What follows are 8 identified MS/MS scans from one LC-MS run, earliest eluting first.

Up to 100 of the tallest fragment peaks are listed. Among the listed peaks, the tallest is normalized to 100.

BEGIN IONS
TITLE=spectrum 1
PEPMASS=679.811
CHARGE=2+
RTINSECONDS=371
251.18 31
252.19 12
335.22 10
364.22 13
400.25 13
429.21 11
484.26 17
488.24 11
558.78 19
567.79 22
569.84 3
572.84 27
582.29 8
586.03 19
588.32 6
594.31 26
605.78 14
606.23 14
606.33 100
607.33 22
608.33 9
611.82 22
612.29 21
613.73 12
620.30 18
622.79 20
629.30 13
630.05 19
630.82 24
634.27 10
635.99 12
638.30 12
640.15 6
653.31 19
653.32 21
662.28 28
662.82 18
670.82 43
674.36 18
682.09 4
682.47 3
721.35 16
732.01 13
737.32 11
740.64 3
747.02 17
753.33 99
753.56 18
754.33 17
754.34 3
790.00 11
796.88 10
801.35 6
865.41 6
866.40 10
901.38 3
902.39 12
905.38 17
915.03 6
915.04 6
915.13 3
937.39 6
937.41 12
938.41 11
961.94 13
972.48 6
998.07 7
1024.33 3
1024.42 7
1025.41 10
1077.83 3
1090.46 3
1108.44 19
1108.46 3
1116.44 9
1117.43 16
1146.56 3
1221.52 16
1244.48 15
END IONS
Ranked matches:
- HLNESGDPSSKST: secure, 99%
Modified residues: none | Cleavage: one end was not made by the enzyme
Fragment assignments: 606.33 y(6), 753.33 b(7), 670.82 parent-H2O 2+, 251.18 b(2), 607.33 y(6) iso1, 1108.44 y(11), 620.30 b(6)-H2O, 721.35 y(7), 1221.52 y(12) or b(12)-H2O, 638.30 b(6), 937.41 b(9), 335.22 y(3), 1024.42 b(10), 588.32 y(6)-H2O, 865.41 y(9), 1090.46 y(11)-H2O

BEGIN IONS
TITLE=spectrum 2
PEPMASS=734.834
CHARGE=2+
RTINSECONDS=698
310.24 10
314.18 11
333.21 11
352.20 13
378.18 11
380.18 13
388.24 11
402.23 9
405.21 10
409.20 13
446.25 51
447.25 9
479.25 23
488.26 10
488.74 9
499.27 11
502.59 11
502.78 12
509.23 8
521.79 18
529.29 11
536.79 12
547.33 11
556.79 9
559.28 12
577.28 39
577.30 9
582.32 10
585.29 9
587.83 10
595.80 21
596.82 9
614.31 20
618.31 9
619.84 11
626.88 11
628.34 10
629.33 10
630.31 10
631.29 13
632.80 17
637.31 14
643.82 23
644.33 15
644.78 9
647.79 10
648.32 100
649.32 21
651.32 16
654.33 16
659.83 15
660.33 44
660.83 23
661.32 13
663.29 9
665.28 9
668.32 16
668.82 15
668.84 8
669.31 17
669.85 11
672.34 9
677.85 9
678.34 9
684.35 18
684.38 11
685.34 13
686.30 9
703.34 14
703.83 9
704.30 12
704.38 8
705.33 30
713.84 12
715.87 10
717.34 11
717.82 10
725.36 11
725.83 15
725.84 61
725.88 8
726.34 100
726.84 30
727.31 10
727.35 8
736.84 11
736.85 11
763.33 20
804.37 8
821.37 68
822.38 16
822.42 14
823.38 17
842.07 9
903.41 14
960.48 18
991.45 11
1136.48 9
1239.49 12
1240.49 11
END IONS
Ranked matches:
- KTTDMAPSKETEM: secure, 99%
Modified residues: none | Cleavage: one end was not made by the enzyme
Fragment assignments: 648.32 b(6), 821.37 y(7), 725.84 parent-H2O 2+, 446.25 b(4), 660.33 b(12) 2+, 577.28 b(5), 649.32 b(6) iso1, 960.48 b(9), 822.38 y(7) iso1, 637.31 y(5), 380.18 y(3), 631.29 b(6)-NH3, 559.28 b(5)-H2O, 1239.49 y(11), 1240.49 y(11) iso1, 314.18 b(3)-NH3, 447.25 b(4) iso1, 509.23 y(4), 804.37 y(7)-NH3 or a(8)

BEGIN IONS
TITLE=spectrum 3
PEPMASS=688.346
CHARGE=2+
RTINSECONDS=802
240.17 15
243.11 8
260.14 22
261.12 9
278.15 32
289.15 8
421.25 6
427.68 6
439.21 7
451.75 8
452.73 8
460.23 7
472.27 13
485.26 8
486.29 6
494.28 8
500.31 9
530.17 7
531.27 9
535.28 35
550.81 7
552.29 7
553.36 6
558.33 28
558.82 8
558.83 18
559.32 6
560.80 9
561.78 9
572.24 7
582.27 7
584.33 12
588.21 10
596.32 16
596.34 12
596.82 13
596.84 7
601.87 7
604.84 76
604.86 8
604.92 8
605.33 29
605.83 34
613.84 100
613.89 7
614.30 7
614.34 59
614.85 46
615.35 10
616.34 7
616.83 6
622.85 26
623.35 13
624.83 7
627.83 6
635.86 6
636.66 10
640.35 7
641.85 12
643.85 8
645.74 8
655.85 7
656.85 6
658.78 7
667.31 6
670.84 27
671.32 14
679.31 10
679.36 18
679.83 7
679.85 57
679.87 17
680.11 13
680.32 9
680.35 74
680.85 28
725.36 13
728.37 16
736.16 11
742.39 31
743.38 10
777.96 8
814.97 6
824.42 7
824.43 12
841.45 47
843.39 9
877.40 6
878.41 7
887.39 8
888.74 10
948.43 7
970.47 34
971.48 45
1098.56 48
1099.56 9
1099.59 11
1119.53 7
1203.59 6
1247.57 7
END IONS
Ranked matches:
- KELQNEVEKQM: secure, 99%
Modified residues: none | Cleavage: one end was not made by the enzyme
Fragment assignments: 613.84 b(10) 2+, 1098.56 b(9), 841.45 b(7), 535.28 y(4), 970.47 b(8), 278.15 y(2), 742.39 b(6), 260.14 y(2)-H2O, 679.36 parent-H2O 2+, 596.32 b(5)-NH3, 240.17 b(2)-H2O, 725.36 b(6)-NH3, 824.43 b(7)-NH3, 743.38 b(6) iso1, 1099.56 b(9) iso1, 439.21 y(7) 2+, 1247.57 y(10), 877.40 y(7)

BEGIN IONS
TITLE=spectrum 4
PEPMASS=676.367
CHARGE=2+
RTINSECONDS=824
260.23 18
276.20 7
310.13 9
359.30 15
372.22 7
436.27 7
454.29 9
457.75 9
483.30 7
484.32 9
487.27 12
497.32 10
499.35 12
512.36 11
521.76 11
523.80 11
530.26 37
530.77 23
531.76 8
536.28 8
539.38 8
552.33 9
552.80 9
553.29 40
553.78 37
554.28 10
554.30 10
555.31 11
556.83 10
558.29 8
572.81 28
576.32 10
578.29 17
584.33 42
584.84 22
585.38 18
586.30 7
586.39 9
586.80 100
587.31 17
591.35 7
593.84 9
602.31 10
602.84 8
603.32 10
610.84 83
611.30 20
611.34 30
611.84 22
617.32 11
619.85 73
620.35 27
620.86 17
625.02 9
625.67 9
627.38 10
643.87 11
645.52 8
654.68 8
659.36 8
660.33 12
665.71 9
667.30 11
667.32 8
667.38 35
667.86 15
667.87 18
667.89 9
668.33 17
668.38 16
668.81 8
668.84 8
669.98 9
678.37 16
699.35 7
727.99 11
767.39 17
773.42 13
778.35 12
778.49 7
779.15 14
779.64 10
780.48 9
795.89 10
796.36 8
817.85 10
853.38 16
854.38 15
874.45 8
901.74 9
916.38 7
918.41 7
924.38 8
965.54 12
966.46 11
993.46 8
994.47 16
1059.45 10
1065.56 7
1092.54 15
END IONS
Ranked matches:
- IASDSHRPEVKL: secure, 99%
Modified residues: none | Cleavage: one end was not made by the enzyme
Fragment assignments: 610.84 b(11) 2+ or y(11)-H2O 2+, 619.85 y(11) 2+, 584.33 y(10) 2+, 667.38 parent-H2O 2+, 611.34 b(6), 260.23 y(2), 585.38 y(5), 767.39 b(7), 1092.54 b(10), 359.30 y(3), 965.54 y(8), 993.46 b(9), 586.30 y(5) iso1, 483.30 y(8) 2+

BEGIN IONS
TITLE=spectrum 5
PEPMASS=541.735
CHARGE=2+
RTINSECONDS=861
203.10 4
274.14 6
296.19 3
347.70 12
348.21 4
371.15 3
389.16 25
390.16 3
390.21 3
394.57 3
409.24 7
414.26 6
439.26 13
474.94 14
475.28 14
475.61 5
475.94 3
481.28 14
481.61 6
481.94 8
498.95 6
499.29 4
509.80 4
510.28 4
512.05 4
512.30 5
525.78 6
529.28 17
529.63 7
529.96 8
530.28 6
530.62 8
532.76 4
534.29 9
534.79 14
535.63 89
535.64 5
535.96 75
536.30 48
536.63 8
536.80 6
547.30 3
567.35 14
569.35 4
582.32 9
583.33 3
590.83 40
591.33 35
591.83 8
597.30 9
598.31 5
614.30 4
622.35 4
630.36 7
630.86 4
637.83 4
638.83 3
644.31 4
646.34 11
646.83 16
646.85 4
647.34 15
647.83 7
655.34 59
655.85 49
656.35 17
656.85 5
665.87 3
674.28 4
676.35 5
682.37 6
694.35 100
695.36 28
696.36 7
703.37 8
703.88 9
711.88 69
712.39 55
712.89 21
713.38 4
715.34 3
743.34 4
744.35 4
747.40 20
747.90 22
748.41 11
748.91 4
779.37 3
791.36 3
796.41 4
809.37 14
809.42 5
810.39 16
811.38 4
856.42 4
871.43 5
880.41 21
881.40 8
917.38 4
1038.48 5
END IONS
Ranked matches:
- SDADPSTKDF: probable, 90%
Modified residues: none | Cleavage: one end was not made by the enzyme
Fragment assignments: 694.35 y(6), 695.36 y(6) iso1, 389.16 b(4), 880.41 y(8), 809.37 y(7), 347.70 y(6) 2+, 597.30 y(5), 881.40 y(8) iso1, 409.24 y(3), 274.14 b(3), 676.35 y(6)-H2O, 917.38 b(9), 203.10 b(2), 510.28 y(4), 674.28 b(7), 371.15 b(4)-H2O, 791.36 y(7)-H2O, 390.16 b(4) iso1

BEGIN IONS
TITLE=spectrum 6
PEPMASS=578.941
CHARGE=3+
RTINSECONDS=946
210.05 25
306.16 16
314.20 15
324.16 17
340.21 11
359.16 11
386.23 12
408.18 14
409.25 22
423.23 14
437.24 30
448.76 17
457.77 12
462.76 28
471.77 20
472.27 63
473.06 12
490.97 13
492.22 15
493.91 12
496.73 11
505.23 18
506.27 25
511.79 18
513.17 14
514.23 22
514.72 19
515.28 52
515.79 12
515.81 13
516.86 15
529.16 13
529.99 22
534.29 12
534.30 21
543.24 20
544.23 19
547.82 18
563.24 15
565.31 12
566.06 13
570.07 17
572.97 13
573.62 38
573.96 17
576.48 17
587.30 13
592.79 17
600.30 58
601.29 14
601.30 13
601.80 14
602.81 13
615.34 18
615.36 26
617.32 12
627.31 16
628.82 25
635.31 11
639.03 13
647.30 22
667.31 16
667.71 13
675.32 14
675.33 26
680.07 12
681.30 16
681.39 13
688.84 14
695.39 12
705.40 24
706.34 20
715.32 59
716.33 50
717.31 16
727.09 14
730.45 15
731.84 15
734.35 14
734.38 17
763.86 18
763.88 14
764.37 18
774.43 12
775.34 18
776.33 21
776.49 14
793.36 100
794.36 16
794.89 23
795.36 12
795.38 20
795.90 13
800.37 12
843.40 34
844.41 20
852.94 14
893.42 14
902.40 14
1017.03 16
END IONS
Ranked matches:
- HADIYDKVSGDMQKQ: secure, 99%
Modified residues: none | Cleavage: one end was not made by the enzyme
Fragment assignments: 793.36 y(7), 715.32 b(6), 600.30 b(5), 515.28 b(9) 2+, 843.40 b(7), 437.24 b(4), 794.89 b(14) 2+, 534.30 y(4), 844.41 b(7) iso1, 471.77 b(8) 2+, 763.86 y(13) 2+, 324.16 b(3), 306.16 b(3)-H2O, 794.36 y(7) iso1, 386.23 y(3)-NH3

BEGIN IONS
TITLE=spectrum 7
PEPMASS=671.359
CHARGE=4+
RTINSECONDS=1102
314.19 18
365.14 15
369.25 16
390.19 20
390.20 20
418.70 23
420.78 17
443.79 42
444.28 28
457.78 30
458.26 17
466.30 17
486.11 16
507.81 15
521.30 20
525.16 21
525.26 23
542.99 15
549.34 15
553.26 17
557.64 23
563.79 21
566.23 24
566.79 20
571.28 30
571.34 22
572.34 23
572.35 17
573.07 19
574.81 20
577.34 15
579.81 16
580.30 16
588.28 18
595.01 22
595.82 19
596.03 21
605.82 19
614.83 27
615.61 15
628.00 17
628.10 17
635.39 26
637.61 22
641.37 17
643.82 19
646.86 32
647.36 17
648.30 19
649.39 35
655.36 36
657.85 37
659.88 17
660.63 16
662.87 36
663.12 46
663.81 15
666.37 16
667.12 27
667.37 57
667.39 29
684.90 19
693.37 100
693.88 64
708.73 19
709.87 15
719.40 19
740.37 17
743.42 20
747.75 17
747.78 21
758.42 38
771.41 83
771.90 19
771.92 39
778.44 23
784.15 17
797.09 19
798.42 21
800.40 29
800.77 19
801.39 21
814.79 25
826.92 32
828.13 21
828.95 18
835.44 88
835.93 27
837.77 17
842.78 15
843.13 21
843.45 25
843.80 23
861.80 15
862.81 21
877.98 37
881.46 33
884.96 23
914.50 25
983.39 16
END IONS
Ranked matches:
- VGSKTREGVVQGVASVAEKTKEQASH: secure, 99%
Modified residues: none | Cleavage: one end was not made by the enzyme
Fragment assignments: 693.37 y(13) 2+, 835.44 y(16) 2+, 771.41 y(15) 2+ or y(22) 3+, 758.42 b(7), 657.85 y(12) 2+, 877.98 b(18) 2+, 649.39 b(13) 2+, 457.78 b(9) 2+, 571.28 y(5), 800.40 y(7), 914.50 b(9), 884.96 y(17) 2+, 314.19 y(3)

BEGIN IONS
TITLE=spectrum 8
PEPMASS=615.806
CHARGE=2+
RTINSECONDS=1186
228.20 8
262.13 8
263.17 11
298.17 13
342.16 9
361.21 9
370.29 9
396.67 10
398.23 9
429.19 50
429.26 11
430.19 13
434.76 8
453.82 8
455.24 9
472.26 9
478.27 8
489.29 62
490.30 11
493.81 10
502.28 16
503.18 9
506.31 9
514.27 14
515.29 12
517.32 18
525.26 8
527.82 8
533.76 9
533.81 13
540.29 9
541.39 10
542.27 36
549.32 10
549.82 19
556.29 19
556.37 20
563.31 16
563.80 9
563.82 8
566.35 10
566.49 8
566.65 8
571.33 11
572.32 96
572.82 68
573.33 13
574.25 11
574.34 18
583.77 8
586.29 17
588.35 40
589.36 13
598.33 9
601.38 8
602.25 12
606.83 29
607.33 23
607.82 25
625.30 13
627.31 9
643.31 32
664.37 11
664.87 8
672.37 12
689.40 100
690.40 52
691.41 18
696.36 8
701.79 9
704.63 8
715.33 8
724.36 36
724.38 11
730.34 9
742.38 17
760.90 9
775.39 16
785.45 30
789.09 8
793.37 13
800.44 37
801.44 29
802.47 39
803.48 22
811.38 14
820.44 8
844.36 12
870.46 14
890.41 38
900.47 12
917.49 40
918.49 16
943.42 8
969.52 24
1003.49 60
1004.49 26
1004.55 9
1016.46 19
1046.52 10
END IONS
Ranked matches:
- SPEDLTVKVQD: probable, 90%
Modified residues: none | Cleavage: one end was not made by the enzyme
Fragment assignments: 689.40 y(6), 572.32 y(10) 2+, 489.29 y(4), 690.40 y(6) iso1, 429.19 b(4), 588.35 y(5), 917.49 y(8), 802.47 y(7), 724.36 b(7)-H2O, 542.27 b(5), 643.31 b(6), 785.45 y(7)-NH3, 606.83 parent-H2O 2+, 969.52 b(9), 803.48 y(7) iso1, 742.38 b(7), 918.49 y(8) iso1, 870.46 b(8), 589.36 y(5) iso1, 625.30 b(6)-H2O, 900.47 y(8)-NH3, 672.37 y(6)-NH3, 490.30 y(4) iso1, 571.33 y(5)-NH3, 1046.52 y(9), 361.21 y(3), 472.26 y(4)-NH3, 262.13 y(2)

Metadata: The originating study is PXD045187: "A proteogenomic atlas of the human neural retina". The sample was prepared from Homo sapiens. Proteogenomic atlas of the healthy human neural retina, combining long-read RNA sequencing, whole-genome sequencing and shotgun proteomics to find novel transcript and protein isoforms. Neural retina from three donors without visual impairment was digested with several proteases to maximise coverage and searched against a custom database of predicted novel open reading frames. Retina homogenised, reduced/alkylated, in-solution digestion with trypsin, chymotrypsin or LysC+AspN; Evosep One C18 (30 samples/day), timsTOF Pro 2, positive mode dda-PASEF. Sample conditions: material: neural retina; clinical group: healthy (no visual impairment). The proteins were cleaved with chymotrypsin. The mass spectrometer was timsTOF Pro 2. Fragment m/z values are accurate only to about 0.5.